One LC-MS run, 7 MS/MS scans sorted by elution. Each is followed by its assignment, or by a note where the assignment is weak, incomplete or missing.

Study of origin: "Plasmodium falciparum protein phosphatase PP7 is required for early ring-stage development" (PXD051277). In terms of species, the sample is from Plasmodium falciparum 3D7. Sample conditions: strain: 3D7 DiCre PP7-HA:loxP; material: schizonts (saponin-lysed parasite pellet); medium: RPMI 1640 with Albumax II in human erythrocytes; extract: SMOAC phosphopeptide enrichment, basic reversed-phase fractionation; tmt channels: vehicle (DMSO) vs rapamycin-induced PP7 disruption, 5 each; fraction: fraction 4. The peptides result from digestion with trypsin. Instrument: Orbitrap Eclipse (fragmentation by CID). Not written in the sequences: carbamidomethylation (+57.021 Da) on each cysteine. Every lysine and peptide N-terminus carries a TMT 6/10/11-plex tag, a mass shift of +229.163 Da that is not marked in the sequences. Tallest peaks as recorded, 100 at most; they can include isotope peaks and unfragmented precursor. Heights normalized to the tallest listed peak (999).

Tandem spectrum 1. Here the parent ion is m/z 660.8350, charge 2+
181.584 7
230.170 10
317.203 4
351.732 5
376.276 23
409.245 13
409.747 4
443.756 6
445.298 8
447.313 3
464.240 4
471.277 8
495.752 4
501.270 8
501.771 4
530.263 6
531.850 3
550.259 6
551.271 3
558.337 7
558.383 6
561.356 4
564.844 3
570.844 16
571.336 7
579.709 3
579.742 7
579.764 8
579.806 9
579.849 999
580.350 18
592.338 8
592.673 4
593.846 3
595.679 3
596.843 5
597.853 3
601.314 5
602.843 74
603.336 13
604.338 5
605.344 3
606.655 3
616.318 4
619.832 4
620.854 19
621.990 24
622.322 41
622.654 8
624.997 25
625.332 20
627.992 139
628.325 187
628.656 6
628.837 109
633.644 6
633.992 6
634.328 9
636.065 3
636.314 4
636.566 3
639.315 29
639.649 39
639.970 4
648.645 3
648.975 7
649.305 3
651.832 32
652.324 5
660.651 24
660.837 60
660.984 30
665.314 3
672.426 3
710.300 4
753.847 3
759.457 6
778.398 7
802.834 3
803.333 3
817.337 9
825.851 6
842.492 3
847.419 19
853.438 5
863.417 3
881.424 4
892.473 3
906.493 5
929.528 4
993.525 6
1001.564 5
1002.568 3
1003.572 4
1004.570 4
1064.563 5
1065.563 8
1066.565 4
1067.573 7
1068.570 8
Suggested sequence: S(ph)M(ox)SNISK (doubtful, 30%); SM(ox)S(ph)NISK (doubtful, 15%); SM(ox)SNIS(ph)K (doubtful, 10%)
Localization is not certain.
Peak annotations under the best match:
y1 376.276
y2-H2O 445.298
y3-H2O 558.383
y4-H2O 672.426
y5-H2O 759.457
y6-H2O 906.493
b6-H3PO4 847.419
parent-CH4SO(2+) 628.837
parent-H2O(2+) 651.832
parent-NH3(2+) 652.324
parent(2+) 660.837
whole tag 230.170

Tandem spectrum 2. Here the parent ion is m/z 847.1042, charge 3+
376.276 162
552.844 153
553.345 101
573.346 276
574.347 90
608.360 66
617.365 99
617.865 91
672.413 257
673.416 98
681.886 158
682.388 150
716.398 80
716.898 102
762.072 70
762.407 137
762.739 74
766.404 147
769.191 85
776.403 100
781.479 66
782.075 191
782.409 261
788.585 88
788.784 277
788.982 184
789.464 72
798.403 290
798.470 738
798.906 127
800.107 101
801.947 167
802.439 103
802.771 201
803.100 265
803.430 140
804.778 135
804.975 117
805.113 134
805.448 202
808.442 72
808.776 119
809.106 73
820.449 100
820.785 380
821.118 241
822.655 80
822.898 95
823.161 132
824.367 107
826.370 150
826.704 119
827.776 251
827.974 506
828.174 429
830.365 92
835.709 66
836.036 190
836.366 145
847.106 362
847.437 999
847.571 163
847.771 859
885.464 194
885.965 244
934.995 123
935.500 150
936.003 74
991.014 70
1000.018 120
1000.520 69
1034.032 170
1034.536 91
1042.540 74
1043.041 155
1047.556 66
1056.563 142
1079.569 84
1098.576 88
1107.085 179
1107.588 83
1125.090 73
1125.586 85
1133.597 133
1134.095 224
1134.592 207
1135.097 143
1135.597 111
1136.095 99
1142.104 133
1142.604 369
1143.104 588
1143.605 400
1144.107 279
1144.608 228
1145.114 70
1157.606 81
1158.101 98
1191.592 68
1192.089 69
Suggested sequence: TIEVHSNS(ph)EENKQEK (fairly confident, 95%); TIEVHS(ph)NSEENKQEK (doubtful, 5%)
Localization is not certain.
Peak annotations under the best match:
y1 376.276
y5(2+) 552.844
y6(2+) 617.365
y7(2+) 681.886
b3 573.346
b4 672.413
y6-H2O(2+) 608.360
y8-H3PO4(2+) 716.398
y11-H3PO4(2+) 885.464
y12-H3PO4(2+) 934.995
b8-H3PO4 1079.569
parent(3+) 847.106
y5(2+)+i 553.345
b3+i 574.347
y6(2+)+i 617.865
b4+i 673.416
y7(2+)+i 682.388
y8-H3PO4(2+)+i 716.898
parent(3+)+i 847.437
parent(3+)+2i 847.771
y11-H3PO4(2+)+i 885.965
y12-H3PO4(2+)+i 935.500
y12-H3PO4(2+)+2i 936.003

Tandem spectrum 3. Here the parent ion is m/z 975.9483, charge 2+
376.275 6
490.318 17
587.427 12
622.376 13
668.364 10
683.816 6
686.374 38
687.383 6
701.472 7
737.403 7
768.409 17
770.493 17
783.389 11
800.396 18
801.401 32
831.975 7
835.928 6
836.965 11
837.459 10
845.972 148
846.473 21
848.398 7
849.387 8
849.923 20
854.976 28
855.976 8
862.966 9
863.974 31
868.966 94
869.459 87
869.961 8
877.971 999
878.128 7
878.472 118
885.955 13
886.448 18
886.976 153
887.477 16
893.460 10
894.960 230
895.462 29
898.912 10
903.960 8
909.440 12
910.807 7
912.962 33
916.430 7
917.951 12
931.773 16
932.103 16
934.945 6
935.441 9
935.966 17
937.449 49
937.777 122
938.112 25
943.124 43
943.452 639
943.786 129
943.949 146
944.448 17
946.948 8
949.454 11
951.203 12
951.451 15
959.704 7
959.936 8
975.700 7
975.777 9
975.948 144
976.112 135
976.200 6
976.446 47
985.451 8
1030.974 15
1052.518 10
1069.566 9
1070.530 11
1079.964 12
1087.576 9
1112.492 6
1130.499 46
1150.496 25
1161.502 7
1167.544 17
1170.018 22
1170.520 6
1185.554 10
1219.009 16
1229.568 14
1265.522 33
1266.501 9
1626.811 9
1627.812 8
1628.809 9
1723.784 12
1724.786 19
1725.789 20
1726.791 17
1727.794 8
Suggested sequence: KNS(ph)S(ph)DDYM(ox)K (fairly confident, 90%)
Peak annotations:
y1 376.275
y3 686.374
y4 801.401
y5 916.430
b1 587.427
b2 701.472
b5 1150.496
b6 1265.522
y3-CH4SO 622.376
y3-H2O 668.364
y4-CH4SO 737.403
y4-H2O 783.389
y6-H3PO4 985.451
y8-H3PO4 1266.501
b3-H3PO4 770.493
b5-H3PO4 1052.518
b6-H3PO4 1167.544
parent-CH4SO(2+) 943.949
parent(2+) 975.948
y3+i 687.383
parent-CH4SO(2+)+i 944.448
parent(2+)+i 976.446

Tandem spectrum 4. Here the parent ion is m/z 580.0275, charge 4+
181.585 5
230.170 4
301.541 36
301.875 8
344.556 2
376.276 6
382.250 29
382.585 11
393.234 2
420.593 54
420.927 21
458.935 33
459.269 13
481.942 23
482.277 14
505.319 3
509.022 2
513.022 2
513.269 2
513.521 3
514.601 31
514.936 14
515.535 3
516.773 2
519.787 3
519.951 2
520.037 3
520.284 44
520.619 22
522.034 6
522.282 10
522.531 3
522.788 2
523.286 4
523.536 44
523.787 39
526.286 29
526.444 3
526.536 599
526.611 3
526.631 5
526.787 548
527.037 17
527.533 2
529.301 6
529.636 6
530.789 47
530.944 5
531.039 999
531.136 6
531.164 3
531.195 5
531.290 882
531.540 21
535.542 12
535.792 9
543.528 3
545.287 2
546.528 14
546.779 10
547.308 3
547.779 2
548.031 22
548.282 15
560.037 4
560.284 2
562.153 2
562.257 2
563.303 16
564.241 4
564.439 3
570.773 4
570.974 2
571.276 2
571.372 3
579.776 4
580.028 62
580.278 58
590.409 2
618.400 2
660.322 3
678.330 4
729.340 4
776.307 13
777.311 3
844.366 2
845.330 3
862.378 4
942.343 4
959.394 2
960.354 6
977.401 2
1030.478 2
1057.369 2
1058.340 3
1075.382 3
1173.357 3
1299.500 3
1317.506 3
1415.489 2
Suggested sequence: YS(ph)TDS(ph)DDIERRLTK (doubtful, 35%); YS(ph)TDSDDIERRLT(ph)K (doubtful, 30%); YST(ph)DS(ph)DDIERRLTK (doubtful, 10%); YST(ph)DSDDIERRLT(ph)K (doubtful, 10%)
Localization is not certain.
Peak annotations under the best match:
y1 376.276
y3 590.409
y5(3+) 301.541
y6(3+) 344.556
y7(3+) 382.250
y8(3+) 420.593
y9(3+) 458.935
y10(3+) 514.601
b1 393.234
b4 776.307
b6 1058.340
b7 1173.357
b9 1415.489
b3-H3PO4 563.303
b4-H3PO4 678.330
b5-H3PO4 845.330
b6-H3PO4 960.354
b7-H3PO4 1075.382
b9-H3PO4 1317.506
parent(4+) 580.028
whole tag 230.170
y5(3+)+i 301.875
y7(3+)+i 382.585
y8(3+)+i 420.927
y9(3+)+i 459.269
y10(3+)+i 514.936
parent(4+)+i 580.278
b4+i 777.311

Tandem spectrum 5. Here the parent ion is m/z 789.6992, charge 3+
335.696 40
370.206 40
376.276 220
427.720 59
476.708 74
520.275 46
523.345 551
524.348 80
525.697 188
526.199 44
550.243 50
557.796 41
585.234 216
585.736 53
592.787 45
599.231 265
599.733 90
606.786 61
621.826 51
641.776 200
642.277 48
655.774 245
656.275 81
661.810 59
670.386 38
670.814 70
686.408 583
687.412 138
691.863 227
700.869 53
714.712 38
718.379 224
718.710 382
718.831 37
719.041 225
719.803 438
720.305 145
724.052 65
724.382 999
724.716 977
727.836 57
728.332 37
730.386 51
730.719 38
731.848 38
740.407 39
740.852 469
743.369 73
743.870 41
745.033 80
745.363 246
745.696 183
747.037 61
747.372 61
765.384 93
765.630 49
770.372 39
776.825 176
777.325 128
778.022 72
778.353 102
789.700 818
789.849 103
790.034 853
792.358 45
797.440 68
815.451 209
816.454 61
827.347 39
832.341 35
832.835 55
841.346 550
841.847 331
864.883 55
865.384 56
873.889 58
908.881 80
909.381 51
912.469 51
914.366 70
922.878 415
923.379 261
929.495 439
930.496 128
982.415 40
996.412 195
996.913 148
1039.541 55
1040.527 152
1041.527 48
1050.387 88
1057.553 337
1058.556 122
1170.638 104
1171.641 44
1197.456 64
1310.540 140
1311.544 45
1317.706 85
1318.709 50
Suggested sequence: QRSS(ph)S(ph)DFIQNEYFK (tentative, 50%); QRS(ph)SS(ph)DFIQNEYFK (tentative, 45%)
Localization is not certain.
Peak annotations under the best match:
y1 376.276
y2 523.345
y3 686.408
y4 815.451
y5 929.495
y6 1057.553
y7 1170.638
y8 1317.706
b6 1050.387
b6(2+) 525.697
b7 1197.456
b7(2+) 599.231
b8 1310.540
b8(2+) 655.774
b9(2+) 719.803
b10(2+) 776.825
b11(2+) 841.346
b12(2+) 922.878
b13(2+) 996.412
y4-H2O 797.440
y5-NH3 912.469
y6-H2O 1039.541
y6-NH3 1040.527
y6-H2O(2+) 520.275
b4-H3PO4 670.386
b4-H3PO4(2+) 335.696
b6-H3PO4(2+) 476.708
b7-H3PO4(2+) 550.243
b8-H3PO4(2+) 606.786
b9-H3PO4(2+) 670.814
b10-H3PO4(2+) 727.836
b11-H3PO4(2+) 792.358
b11-H2O(2+) 832.341
b11-NH3(2+) 832.835
b12-H3PO4(2+) 873.889
b12-NH3(2+) 914.366
parent(3+) 789.700
y2+i 524.348
b6(2+)+i 526.199
b7(2+)+i 599.733
b8(2+)+i 656.275
y3+i 687.412
b9(2+)+i 720.305
b10-H3PO4(2+)+i 728.332
b10(2+)+i 777.325
parent(3+)+i 790.034
y4+i 816.454
b11(2+)+i 841.847
b12(2+)+i 923.379
y5+i 930.496
b13(2+)+i 996.913
y6-NH3+i 1041.527
y6+i 1058.556
y7+i 1171.641
b8+i 1311.544
y8+i 1318.709

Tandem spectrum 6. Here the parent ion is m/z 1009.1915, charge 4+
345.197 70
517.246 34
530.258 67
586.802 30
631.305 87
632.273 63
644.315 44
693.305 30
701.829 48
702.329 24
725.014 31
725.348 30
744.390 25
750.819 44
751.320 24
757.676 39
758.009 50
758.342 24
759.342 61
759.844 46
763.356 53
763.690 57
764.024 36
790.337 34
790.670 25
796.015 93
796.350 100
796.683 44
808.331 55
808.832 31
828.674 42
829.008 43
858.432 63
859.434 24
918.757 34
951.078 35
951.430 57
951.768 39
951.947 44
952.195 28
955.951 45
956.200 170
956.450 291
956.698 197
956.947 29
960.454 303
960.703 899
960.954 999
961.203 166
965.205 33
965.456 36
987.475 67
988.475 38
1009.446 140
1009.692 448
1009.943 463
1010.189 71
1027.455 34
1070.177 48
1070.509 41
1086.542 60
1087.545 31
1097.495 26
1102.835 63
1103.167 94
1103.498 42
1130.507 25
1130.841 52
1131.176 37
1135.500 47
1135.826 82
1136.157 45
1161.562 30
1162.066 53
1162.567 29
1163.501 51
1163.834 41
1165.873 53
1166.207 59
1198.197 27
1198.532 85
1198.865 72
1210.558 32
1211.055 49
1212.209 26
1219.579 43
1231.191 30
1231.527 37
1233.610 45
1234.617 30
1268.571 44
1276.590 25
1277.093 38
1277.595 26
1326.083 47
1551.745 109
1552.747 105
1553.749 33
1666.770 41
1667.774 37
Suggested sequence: NGDDNKS(ph)DDDNKS(ph)DDGNFFVENITPEER (fairly confident, 90%)
Peak annotations:
y4 530.258
y5 631.305
y6 744.390
y7 858.432
y8 987.475
y9 1086.542
y10 1233.610
y13 1551.745
y14 1666.770
y18(2+) 1210.558
y18-H3PO4(2+) 1161.562
y20-H3PO4(2+) 1276.590
y7+i 859.434
y8+i 988.475
y9+i 1087.545
y18-H3PO4(2+)+i 1162.066
y18-H3PO4(2+)+2i 1162.567
y18(2+)+i 1211.055
y10+i 1234.617
y20-H3PO4(2+)+i 1277.093
y20-H3PO4(2+)+2i 1277.595
y13+i 1552.747
y13+2i 1553.749
y14+i 1667.774

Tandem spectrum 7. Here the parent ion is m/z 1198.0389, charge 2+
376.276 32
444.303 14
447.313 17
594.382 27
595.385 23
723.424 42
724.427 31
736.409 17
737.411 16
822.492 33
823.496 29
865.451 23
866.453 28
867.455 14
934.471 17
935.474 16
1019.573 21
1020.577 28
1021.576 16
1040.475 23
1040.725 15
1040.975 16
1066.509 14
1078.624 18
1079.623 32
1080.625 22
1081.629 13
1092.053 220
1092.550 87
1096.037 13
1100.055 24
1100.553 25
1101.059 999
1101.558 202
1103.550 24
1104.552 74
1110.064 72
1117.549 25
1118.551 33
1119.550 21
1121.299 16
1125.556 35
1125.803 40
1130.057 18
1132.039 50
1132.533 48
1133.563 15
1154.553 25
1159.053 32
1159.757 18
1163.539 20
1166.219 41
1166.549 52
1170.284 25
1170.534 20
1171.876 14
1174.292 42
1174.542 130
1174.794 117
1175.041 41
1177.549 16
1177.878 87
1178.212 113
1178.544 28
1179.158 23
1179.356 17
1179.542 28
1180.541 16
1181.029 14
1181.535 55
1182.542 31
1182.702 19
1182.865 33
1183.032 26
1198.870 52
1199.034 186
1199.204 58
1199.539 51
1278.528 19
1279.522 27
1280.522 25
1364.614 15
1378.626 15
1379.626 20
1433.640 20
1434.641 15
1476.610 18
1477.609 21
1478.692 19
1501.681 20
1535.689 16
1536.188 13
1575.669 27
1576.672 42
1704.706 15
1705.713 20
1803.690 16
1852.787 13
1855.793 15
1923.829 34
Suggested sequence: TIYEES(ph)MDNT(ph)VEFAK (fairly confident, 90%)
Peak annotations:
y1 376.276
y2 447.313
y3 594.382
y4 723.424
y5 822.492
y7 1117.549
b2 444.303
b4 736.409
b5 865.451
b8 1278.528
y7-H3PO4 1019.573
b6-H3PO4 934.471
y4+i 724.427
b4+i 737.411
y5+i 823.496
b6-H3PO4+i 935.474
y7+i 1118.551
y7+2i 1119.550
b8+i 1279.522
b8+2i 1280.522